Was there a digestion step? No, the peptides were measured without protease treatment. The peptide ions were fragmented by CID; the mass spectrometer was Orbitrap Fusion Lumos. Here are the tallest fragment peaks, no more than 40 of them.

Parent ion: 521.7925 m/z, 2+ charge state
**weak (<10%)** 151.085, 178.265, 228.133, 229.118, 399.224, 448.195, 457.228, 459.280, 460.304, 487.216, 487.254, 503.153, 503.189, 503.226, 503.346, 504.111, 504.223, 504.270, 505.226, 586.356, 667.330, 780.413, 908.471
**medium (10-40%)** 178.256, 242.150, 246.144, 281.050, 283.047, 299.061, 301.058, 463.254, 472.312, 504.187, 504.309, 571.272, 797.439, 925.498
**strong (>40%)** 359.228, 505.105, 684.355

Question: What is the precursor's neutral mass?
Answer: Using (m/z − 1.00728) × 2, the mass is 1041.570 Da.

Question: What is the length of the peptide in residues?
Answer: Number of residues: 9.

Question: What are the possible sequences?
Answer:
1. VEDLNIIQV (prob. 0.99)

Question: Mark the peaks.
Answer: y2-H2O 228.133 | b2 229.118 | internal IQ 242.150 | y2 246.144 | y3 359.228 | b4 457.228 | y4 472.312 | b5 571.272 | y5 586.356 | b6-NH3 667.330 | b6 684.355 | b7-NH3 780.413 | b7 797.439 | b8-NH3 908.471 | b8 925.498

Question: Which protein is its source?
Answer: General transcription factor II-I (GTF2I, P78347), residues 841 to 849.

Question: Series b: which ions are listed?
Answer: b2, b4, b5, b6, b7 and b8.

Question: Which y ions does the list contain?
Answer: y2, y3, y4 and y5.